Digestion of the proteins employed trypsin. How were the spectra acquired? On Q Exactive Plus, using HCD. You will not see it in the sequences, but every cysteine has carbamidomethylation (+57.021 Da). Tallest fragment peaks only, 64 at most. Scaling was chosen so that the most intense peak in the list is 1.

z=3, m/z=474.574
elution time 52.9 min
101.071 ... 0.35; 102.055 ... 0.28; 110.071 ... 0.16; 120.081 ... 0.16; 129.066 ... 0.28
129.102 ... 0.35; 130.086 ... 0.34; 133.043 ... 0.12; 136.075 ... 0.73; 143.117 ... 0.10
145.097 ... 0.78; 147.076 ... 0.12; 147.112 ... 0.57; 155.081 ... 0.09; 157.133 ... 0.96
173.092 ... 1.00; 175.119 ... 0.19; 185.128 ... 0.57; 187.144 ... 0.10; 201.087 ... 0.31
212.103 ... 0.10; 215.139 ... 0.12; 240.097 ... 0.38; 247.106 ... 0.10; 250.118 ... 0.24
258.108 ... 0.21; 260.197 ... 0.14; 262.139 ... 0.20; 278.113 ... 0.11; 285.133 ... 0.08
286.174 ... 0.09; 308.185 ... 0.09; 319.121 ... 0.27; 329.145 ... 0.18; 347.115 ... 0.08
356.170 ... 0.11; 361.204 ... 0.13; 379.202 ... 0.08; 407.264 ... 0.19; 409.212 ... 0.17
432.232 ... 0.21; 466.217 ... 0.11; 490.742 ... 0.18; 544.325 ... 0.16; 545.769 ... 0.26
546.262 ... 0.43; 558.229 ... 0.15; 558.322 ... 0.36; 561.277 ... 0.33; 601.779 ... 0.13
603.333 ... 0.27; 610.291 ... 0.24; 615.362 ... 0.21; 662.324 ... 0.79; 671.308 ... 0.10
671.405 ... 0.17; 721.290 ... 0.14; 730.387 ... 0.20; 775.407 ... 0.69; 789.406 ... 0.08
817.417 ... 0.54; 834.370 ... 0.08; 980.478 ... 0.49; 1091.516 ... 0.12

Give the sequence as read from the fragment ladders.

Neutral mass 1420.700 Da (precursor m/z 474.574, 3+).

y series, read from the C-terminus, starting from water plus a proton (19.018):
y1 147.112: +128.094 = K
y2 260.197: +113.085 = L/I
y3 407.264: +147.067 = F
y4 544.325: +137.061 = H
y5 615.362: +71.037 = A
y6 730.387: +115.025 = D
y7 817.417: +87.030 = S
y8 980.478: +163.061 = Y
Step from the final y ion to the whole peptide (MH+): 441.23 = an unresolved gap

The steps fix (441.23 Da)YSDAHFLK, where a mass stands for residues that they leave open. L is written for L/I.

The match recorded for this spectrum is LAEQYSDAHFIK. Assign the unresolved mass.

Gap 441.23 -> LAEQ (441.222)
Whole peptide: calculated 1420.699 Da, measured 1420.700.

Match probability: 99%
Peak assignments: 147.112 y1 | 260.197 y2 | 407.264 y3 | 544.325 y4 | 615.362 y5 | 308.185 y5++ | 730.387 y6 | 817.417 y7 | 409.212 y7++ | 980.478 y8 | 490.742 y8++ | 185.128 b2 | 129.102 y1-H2O | 130.086 y1-NH3 | 1091.516 y9-NH3 | 545.769 y9-H2O++ | 546.262 y9-NH3++ | 610.291 y10-H2O++ | 157.133 a2 | 286.174 a3 | 201.087 AE internal | 240.097 EQ-H2O internal | 258.108 EQ internal | 285.133 HF internal | 329.145 AEQ internal | 356.170 AHF internal | 101.071 immonium Q | 102.055 immonium E | 110.071 immonium H | 120.081 immonium F | 136.075 immonium Y
Probably mixed in: TALTEAWR, charge 2, m/z 474.25; its peaks: 173.092 b2 | 175.119 y1 | 432.232 y3 | 561.277 y4 | 662.324 y5 | 775.407 y6